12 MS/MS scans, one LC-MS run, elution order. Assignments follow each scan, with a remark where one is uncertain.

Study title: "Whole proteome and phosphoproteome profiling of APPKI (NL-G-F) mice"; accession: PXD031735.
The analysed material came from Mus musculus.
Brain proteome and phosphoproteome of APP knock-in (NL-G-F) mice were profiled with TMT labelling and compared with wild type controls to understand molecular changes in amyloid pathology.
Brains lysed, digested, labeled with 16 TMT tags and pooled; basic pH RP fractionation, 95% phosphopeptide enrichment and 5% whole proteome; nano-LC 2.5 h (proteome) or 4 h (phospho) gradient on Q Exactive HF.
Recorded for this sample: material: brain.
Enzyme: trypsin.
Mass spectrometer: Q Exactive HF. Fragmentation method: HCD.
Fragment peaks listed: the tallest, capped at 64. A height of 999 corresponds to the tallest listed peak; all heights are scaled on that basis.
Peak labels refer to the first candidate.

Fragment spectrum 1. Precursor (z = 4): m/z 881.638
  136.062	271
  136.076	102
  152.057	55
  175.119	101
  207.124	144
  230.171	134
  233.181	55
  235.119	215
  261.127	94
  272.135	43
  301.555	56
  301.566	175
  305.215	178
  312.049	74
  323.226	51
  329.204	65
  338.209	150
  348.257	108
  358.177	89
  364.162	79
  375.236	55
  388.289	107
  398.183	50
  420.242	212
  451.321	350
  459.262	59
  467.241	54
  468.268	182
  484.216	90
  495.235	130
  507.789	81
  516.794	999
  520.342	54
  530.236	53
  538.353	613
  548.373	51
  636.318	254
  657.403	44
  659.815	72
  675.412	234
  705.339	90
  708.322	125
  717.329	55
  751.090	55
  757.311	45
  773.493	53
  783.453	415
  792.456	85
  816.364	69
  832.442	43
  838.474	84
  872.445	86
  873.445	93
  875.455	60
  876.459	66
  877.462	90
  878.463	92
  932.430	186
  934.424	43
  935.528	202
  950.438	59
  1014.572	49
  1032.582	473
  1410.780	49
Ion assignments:
451.32 → y1
538.35 → y2
675.41 → y3
338.21 → y3^2
838.47 → y4
935.53 → y5
468.27 → y5^2
1032.58 → y6
516.79 → y6^2
420.24 → b1
636.32 → b3
520.34 → y2-H2O
657.40 → y3-H2O
329.20 → y3-H2O^2
459.26 → y5-H2O^2
1014.57 → y6-H2O
507.79 → y6-H2O^2
705.34 → b4-H2O
950.44 → b7-H3PO4
659.82 → b10-H3PO4^2
717.33 → b11-H3PO4^2
757.31 → b11-H2O^2
207.12 → int(PH-CO)
235.12 → int(PH)
272.14 → int(DR)
358.18 → int(PPY)
364.16 → int(PHE)
398.18 → int(PYH)
484.22 → int(PDRD)
495.24 → int(PPYH)
136.08 → Imm-Y
305.22 → tag ion
Putative IDs: {"(tmtpro)-DTDSTGS(ph)PDRDGM(ox)QPS(ph)PHEPPYHSK(tmtpro) via the M+1 peak": "45%", "(tmtpro)-DTDS(ph)TGSPDRDGM(ox)QPS(ph)PHEPPYHSK(tmtpro) via the M+1 peak": "35%", "(tmtpro)-DTDST(ph)GSPDRDGM(ox)QPS(ph)PHEPPYHSK(tmtpro) via the M+1 peak": "10%"}

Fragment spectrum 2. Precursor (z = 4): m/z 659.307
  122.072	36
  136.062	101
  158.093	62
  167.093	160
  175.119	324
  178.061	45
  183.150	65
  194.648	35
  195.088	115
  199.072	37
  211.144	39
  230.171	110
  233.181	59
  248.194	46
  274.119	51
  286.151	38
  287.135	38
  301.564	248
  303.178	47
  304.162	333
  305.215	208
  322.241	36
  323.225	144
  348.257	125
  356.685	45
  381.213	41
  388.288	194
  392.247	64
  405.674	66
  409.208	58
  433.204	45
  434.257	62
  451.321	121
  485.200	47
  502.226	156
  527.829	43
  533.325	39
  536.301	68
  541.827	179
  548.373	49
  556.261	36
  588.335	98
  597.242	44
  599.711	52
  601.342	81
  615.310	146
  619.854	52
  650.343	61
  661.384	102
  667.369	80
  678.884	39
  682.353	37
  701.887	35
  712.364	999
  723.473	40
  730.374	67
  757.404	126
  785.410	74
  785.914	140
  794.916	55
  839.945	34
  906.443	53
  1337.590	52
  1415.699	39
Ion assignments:
175.12 → y1
304.16 → y2
433.20 → y3
405.67 → y6^2
392.25 → b1
536.30 → b3
650.34 → b4
541.83 → b5^2
158.09 → y1-NH3
286.15 → y2-H2O
287.14 → y2-NH3
502.23 → y4-H3PO4
615.31 → y5-H3PO4
712.36 → y6-H3PO4
356.69 → y6-H3PO4^2
906.44 → y8-H3PO4
619.85 → b7-H3PO4^2
167.09 → int(GH-CO)
183.15 → int(PL-CO)
195.09 → int(GH)
211.14 → int(PL)
305.22 → tag ion
Putative IDs: {"(tmtpro)-SGSNK(tmtpro)SS(ph)YEGHPLS(ph)EER via the M+2 peak": "55%", "(tmtpro)-SGSNK(tmtpro)S(ph)SYEGHPLS(ph)EER via the M+2 peak": "30%", "(tmtpro)-SGSNK(tmtpro)SSY(ph)EGHPLS(ph)EER via the M+2 peak": "5%"}

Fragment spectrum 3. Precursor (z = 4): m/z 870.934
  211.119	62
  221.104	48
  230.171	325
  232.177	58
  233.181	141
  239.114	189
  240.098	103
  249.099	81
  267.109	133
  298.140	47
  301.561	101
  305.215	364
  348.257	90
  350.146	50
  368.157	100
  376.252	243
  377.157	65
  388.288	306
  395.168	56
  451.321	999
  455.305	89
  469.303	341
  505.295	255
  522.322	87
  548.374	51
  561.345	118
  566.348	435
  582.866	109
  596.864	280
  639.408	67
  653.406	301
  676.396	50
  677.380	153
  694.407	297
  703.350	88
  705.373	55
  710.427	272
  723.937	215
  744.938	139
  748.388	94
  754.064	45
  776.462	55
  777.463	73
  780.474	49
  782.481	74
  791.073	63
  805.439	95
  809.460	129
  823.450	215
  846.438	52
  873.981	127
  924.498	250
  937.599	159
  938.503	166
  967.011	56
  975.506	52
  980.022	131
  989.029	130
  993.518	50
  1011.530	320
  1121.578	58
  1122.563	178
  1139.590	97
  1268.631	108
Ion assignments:
451.32 → y1
566.35 → y2
694.41 → y3
823.45 → y4
924.50 → y5
1011.53 → y6
1139.59 → y7
1268.63 → y8
703.35 → y9^2
376.25 → b1
505.30 → b2
937.60 → b3
469.30 → b3^2
561.35 → b5^2
596.86 → b6^2
653.41 → b7^2
710.43 → b8^2
676.40 → y3-H2O
677.38 → y3-NH3
805.44 → y4-H2O
993.52 → y6-H2O
1121.58 → y7-H2O
1122.56 → y7-NH3
744.94 → b9-H3PO4^2
809.46 → b10-H3PO4^2
873.98 → b11-H3PO4^2
938.50 → b12-H3PO4^2
989.03 → b13-H3PO4^2
348.26 → a1
211.12 → int(TH-CO)
221.10 → int(TH-H2O)
239.11 → int(TH)
249.10 → int(HE-H2O)
267.11 → int(HE)
350.15 → int(ETH-H2O)
368.16 → int(ETH)
377.16 → int(HEQ-H2O)
395.17 → int(HEQ)
305.22 → tag ion
Putative IDs: {"(tmtpro)-AEK(tmtpro)PSALNS(ph)EEETHEQSTEQDK(tmtpro) via the M+1 peak": "99%"}
Molecular formula: C124[13C]21H235N32[15N]6O57P

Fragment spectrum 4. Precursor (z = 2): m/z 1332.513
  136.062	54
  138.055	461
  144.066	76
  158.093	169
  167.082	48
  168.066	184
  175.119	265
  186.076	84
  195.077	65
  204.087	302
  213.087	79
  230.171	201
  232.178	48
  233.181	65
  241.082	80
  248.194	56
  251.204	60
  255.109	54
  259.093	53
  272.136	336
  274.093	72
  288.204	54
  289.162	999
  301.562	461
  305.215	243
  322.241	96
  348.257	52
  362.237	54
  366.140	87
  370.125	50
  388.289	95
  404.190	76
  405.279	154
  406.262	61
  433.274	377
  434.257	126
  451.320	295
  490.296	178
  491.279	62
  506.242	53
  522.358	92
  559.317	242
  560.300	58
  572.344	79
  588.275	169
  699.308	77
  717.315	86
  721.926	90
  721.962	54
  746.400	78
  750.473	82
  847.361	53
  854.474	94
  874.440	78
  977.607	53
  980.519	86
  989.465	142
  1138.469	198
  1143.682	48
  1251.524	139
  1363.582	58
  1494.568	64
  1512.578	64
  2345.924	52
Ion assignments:
175.12 → y1
289.16 → y2
404.19 → y3
433.27 → b1
490.30 → b2
158.09 → y1-NH3
272.14 → y2-NH3
588.28 → y5-CH4SO
717.32 → y6-CH4SO
1138.47 → y9-CH4SO
559.32 → b3-H3PO4
874.44 → b5-H3PO4
989.47 → b6-H3PO4
405.28 → a1
305.22 → tag ion
Putative IDs: {"(tmtpro)-QGS(ph)WEDEEDYEEEM(ox)TDNR via the M+2 peak": "85%"}
Molecular formula: C99[13C]7H154N25[15N]2O49PS

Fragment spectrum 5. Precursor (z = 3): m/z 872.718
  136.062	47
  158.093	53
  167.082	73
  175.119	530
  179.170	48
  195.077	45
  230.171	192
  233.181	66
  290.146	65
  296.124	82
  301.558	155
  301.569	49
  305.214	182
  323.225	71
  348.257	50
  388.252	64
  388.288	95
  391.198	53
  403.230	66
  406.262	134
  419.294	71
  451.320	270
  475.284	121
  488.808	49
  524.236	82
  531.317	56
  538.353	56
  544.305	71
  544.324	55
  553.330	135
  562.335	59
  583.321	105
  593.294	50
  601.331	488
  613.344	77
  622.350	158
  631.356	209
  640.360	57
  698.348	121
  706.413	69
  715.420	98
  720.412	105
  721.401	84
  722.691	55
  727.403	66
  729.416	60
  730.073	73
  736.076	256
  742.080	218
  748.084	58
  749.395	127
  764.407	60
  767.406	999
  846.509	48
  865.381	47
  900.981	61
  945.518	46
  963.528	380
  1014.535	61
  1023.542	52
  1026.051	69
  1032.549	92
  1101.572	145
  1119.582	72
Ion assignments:
175.12 → y1
290.15 → y2
403.23 → y3
601.33 → y5
865.38 → y7
406.26 → b1
158.09 → y1-NH3
583.32 → y5-H2O
767.41 → y7-H3PO4
963.53 → y9-H3PO4
475.28 → b2-H3PO4
562.34 → b5-H3PO4^2
305.21 → tag ion
Putative IDs: {"(tmtpro)-TS(ph)SK(tmtpro)ES(ph)S(ph)PVPS(ph)PTLDR": "55%", "(tmtpro)-TSS(ph)K(tmtpro)ES(ph)S(ph)PVPS(ph)PTLDR": "20%"}

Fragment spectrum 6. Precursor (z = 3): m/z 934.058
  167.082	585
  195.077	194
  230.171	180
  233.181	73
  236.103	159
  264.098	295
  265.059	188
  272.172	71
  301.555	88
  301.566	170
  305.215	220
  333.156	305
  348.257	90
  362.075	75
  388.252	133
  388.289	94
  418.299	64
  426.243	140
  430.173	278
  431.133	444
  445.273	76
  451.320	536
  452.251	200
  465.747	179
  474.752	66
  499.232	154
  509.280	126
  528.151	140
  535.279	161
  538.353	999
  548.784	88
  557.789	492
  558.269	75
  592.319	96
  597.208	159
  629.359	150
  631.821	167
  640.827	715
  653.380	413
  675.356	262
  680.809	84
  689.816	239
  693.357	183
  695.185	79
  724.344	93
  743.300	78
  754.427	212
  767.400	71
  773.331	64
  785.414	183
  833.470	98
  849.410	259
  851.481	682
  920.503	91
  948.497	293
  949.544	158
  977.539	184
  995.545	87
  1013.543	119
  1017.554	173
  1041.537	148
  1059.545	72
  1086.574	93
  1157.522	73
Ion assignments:
451.32 → y1
538.35 → y2
653.38 → y3
754.43 → y4
851.48 → y5
426.24 → y5^2
558.27 → y7^2
452.25 → b1
693.36 → b4
1157.52 → b8
833.47 → y5-H2O
920.50 → y6-H3PO4
1017.55 → y7-H3PO4
773.33 → y11-H3PO4^2
445.27 → b2-CH4SO
629.36 → b4-CH4SO
849.41 → b6-H3PO4
1059.55 → b8-H3PO4
305.22 → tag ion
Putative IDs: {"(tmtpro)-M(ox)GPSSS(ph)PIPS(ph)PS(ph)PS(ph)PTDSK(tmtpro)": "80%", "(tmtpro)-M(ox)GPSS(ph)SPIPS(ph)PS(ph)PS(ph)PTDSK(tmtpro)": "15%"}

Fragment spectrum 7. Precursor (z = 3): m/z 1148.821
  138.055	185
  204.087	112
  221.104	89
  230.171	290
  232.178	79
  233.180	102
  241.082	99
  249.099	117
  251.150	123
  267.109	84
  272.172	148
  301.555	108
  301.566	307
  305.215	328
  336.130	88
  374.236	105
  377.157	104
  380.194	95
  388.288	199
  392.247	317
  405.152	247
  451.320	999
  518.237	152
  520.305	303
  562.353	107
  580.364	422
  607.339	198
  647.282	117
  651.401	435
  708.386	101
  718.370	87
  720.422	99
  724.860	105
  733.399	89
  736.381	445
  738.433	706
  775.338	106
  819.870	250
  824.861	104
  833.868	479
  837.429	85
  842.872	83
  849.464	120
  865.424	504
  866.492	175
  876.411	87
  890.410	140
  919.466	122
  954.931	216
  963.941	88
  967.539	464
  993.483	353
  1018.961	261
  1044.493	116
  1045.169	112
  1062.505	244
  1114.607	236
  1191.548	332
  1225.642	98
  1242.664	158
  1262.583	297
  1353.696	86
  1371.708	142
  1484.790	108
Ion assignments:
451.32 → y1
580.36 → y2
651.40 → y3
738.43 → y4
866.49 → y5
967.54 → y6
1114.61 → y7
1242.66 → y8
1371.71 → y9
1484.79 → y10
392.25 → b1
520.31 → b2
607.34 → b3
736.38 → b4
865.42 → b5
993.48 → b6
562.35 → y2-H2O
720.42 → y4-H2O
849.46 → y5-NH3
1225.64 → y8-NH3
1353.70 → y9-H2O
718.37 → b4-H2O
1062.51 → b7-H3PO4
1191.55 → b8-H3PO4
1262.58 → b9-H3PO4
708.39 → a4
837.43 → a5
249.10 → int(EH-H2O)
251.15 → int(HL)
267.11 → int(EH)
380.19 → int(EHL)
305.22 → tag ion
Putative IDs: {"(tmtpro)-SQSEEQS(ph)EAS(ph)S(ph)EHLEQFTQSAEK(tmtpro)": "95%"}
Molecular formula: C121[13C]14H215N32[15N]4O62P3

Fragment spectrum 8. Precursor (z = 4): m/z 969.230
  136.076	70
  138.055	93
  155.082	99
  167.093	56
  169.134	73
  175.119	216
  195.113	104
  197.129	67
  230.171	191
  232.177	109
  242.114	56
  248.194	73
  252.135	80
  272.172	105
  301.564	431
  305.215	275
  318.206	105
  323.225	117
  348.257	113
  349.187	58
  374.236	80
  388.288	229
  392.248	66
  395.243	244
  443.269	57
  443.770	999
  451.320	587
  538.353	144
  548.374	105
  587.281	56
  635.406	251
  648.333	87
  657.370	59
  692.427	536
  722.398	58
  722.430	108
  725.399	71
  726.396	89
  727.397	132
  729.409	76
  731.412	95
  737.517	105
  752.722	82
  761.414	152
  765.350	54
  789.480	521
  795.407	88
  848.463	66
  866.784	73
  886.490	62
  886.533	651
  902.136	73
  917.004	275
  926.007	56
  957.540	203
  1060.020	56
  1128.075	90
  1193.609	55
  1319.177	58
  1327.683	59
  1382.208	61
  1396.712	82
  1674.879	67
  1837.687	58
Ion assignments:
451.32 → y1
538.35 → y2
635.41 → y3
318.21 → y3^2
692.43 → y4
789.48 → y5
395.24 → y5^2
886.53 → y6
443.77 → y6^2
737.52 → b1
926.01 → b11-H3PO4^2
155.08 → int(PG)
195.11 → int(PP)
242.11 → int(GPS)
252.14 → int(PPG)
349.19 → int(PPGP)
136.08 → Imm-Y
305.22 → tag ion
Putative IDs: {"(tmtpro)-K(tmtpro)ES(ph)LSESRDLDGS(ph)YDQLTGHPPGPSK(tmtpro) via the M+1 peak": "15%", "(tmtpro)-K(tmtpro)ES(ph)LSESRDLDGSY(ph)DQLTGHPPGPSK(tmtpro) via the M+1 peak": "15%", "(tmtpro)-K(tmtpro)ESLS(ph)ESRDLDGS(ph)YDQLTGHPPGPSK(tmtpro) via the M+1 peak": "10%", "(tmtpro)-K(tmtpro)ESLS(ph)ESRDLDGSY(ph)DQLTGHPPGPSK(tmtpro) via the M+1 peak": "10%"}

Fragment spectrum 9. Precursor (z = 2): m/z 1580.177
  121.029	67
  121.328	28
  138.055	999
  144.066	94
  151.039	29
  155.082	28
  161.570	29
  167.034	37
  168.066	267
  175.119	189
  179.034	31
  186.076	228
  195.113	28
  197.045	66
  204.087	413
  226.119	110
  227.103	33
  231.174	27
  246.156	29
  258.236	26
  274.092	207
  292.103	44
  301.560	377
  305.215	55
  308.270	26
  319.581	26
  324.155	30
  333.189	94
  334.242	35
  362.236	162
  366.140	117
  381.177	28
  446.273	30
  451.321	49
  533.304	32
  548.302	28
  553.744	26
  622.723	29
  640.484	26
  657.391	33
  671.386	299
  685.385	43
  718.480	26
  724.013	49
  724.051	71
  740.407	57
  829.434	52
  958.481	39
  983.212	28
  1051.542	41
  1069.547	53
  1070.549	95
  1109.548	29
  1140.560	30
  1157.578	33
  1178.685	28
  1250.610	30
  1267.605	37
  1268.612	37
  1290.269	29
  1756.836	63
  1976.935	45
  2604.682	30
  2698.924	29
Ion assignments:
175.12 → y1
246.16 → y2
333.19 → y3
446.27 → y4
671.39 → y6
362.24 → b1
685.39 → b4
829.43 → b6
958.48 → b7
740.41 → y7-H3PO4
1069.55 → y10-H3PO4
334.24 → a1
657.39 → a4
305.22 → tag ion
1070.55 → y10-H3PO4+i
Putative IDs: {"(tmtpro)-GPPEGSETM(ox)PYIDES(ph)PTMS(ph)PQLSAR via the M+2 peak": "65%", "(tmtpro)-GPPEGSET(ph)M(ox)PYIDESPTMS(ph)PQLSAR via the M+2 peak": "15%", "(tmtpro)-GPPEGSETM(ox)PY(ph)IDESPTMS(ph)PQLSAR via the M+2 peak": "5%"}

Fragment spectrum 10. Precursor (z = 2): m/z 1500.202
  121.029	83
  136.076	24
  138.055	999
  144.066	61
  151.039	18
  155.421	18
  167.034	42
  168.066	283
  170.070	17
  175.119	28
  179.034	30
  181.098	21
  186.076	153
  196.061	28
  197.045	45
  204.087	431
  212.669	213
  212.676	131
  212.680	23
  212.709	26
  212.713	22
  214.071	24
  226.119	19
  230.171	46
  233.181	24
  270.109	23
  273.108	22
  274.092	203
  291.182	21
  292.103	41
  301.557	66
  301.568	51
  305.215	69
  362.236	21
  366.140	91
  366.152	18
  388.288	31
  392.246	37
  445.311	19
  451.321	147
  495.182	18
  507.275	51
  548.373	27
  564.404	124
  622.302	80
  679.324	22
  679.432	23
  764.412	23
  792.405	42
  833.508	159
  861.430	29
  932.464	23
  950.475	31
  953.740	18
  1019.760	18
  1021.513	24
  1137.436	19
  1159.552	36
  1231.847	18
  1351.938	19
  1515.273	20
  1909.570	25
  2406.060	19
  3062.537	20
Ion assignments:
451.32 → y1
564.40 → y2
679.43 → y3
833.51 → y5
392.25 → b1
507.28 → b2
622.30 → b3
679.32 → b4
792.41 → b5
950.48 → b7
1021.51 → b8
861.43 → b6-H2O
932.46 → b7-H2O
764.41 → a5
305.22 → tag ion
Putative IDs: {"(tmtpro)-SDDGLSAASS(ph)PEPGTS(ph)ELPGDLK(tmtpro) via the M+1 peak": "35%", "(tmtpro)-SDDGLSAASS(ph)PEPGT(ph)SELPGDLK(tmtpro) via the M+1 peak": "20%", "(tmtpro)-SDDGLSAAS(ph)SPEPGTS(ph)ELPGDLK(tmtpro) via the M+1 peak": "15%", "(tmtpro)-SDDGLSAAS(ph)S(ph)PEPGTSELPGDLK(tmtpro) via the M+1 peak": "10%"}

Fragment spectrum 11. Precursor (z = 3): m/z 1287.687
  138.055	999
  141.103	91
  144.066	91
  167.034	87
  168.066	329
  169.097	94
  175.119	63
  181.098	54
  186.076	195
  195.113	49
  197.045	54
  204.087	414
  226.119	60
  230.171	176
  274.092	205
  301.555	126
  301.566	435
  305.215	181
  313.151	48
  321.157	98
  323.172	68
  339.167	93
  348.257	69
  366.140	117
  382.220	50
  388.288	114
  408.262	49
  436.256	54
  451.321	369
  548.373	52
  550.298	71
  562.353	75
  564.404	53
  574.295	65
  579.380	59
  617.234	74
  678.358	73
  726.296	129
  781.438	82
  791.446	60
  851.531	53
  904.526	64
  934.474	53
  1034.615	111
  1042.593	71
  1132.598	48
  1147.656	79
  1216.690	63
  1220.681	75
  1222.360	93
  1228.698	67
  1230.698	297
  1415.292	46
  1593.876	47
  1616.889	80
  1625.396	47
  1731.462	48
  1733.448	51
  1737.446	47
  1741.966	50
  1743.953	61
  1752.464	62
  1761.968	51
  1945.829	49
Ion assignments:
451.32 → y1
564.40 → y2
1034.62 → y7
1042.59 → y16^2
436.26 → b1
550.30 → b2
678.36 → b3
791.45 → b4
904.53 → b5
1147.66 → b7
1230.70 → b8-H3PO4
408.26 → a1
305.22 → tag ion
Putative IDs: {"(tmtpro)-MNQLLSRT(ph)PALS(ph)PQRPLTTQQPQSGTLK(tmtpro) via the M+1 peak": "80%"}

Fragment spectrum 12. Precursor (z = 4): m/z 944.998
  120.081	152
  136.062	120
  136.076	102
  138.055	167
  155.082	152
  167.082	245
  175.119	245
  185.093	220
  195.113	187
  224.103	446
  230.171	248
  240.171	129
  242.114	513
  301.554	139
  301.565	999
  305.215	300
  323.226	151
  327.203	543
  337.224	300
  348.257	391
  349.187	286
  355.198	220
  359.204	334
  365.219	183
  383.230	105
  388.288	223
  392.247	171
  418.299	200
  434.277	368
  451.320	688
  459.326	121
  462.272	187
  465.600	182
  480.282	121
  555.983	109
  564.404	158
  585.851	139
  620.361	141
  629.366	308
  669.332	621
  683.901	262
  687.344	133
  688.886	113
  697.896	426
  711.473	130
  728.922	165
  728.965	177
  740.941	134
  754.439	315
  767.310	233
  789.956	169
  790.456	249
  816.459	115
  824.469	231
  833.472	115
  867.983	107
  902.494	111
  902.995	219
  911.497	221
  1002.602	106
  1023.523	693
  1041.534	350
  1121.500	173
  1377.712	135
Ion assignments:
175.12 → y1
359.20 → y3
767.31 → y7
1121.50 → y11
1002.60 → b6
585.85 → b8^2
629.37 → b9^2
697.90 → b10^2
465.60 → b10^3
754.44 → b11^2
789.96 → b12^2
833.47 → b13^2
555.98 → b13^3
669.33 → y7-H3PO4
1023.52 → y11-H3PO4
1377.71 → y15-H3PO4
620.36 → b9-H2O^2
688.89 → b10-H2O^2
824.47 → b13-H2O^2
867.98 → b14-H2O^2
911.50 → b15-H2O^2
224.10 → int(PSG-H2O)
242.11 → int(PSG)
349.19 → int(PPPG)
355.20 → int(GLPS)
365.22 → int(PPGL)
462.27 → int(PPPGL)
305.22 → tag ion
790.46 → b12^2+i
Putative IDs: {"(tmtpro)-RLNNLSPASHLASSSPPPGLPSGLPSGLPSGS(ph)PSR via the M+1 peak": "75%", "(tmtpro)-RLNNLSPASHLASSSPPPGLPSGLPSGLPS(ph)GSPSR via the M+1 peak": "10%"}